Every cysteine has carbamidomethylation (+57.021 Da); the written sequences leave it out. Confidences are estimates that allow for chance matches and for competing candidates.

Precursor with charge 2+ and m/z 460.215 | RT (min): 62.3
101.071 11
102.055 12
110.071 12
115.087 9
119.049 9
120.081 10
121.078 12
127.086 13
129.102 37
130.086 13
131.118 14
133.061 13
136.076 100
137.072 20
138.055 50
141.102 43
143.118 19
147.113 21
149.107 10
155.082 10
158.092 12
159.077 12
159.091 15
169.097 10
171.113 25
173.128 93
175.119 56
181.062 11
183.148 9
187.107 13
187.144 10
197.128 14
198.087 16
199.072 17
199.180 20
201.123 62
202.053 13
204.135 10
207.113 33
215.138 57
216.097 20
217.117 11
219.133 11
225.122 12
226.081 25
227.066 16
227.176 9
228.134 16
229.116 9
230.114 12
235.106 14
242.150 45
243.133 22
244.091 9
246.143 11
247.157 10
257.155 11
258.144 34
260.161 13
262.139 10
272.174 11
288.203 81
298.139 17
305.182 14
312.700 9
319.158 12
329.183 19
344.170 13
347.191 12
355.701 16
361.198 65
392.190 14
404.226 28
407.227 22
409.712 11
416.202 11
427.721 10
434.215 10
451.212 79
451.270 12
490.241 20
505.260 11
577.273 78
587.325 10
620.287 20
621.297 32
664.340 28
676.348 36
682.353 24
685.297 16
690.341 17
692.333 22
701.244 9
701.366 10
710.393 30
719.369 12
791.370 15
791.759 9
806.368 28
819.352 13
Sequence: QDVSEWR (almost certain)
Modifications: none | Theoretical neutral mass: 918.4195 Da | Measured neutral mass: 918.415 Da | Order taken from the database: none
Peak annotations:
451.21,prec-18^2
577.27,y4
361.20,y2
175.12,y1
676.35,y5
226.08,b2-18
490.24,y3
216.10,a2
227.07,b2-17
159.09,W immonium
791.37,y6
344.17,y2-17
102.06,E immonium
158.09,y1-17
101.07,a1
244.09,b2

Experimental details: Organism: Physcomitrium patens. The sample: material: protonema; treatment: high light; time: 1 h; mixed genotypes: wild type background (plastid roGFP2 sensor line) and gr1 knockout. Protease used: trypsin. Data were collected with HCD fragmentation on Q Exactive.